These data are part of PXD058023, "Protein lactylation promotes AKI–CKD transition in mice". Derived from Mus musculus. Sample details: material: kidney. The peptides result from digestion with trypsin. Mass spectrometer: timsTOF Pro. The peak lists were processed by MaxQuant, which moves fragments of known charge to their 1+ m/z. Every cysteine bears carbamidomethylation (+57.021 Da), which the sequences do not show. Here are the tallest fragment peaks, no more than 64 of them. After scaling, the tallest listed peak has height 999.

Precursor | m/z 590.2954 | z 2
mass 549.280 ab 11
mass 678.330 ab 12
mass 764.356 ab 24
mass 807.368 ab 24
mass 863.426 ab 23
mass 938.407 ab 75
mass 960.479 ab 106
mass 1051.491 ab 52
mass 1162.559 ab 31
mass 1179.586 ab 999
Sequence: KLMEECK[hydroxyisobutyryl]R (40%)
Precursor neutral mass: 1178.576 Da
Interpreted peaks: 549.280 y(3)+; 678.330 y(4)+; 807.368 y(5)+; 938.407 y(6)+; 1051.491 y(7)+; 1179.586 precursor+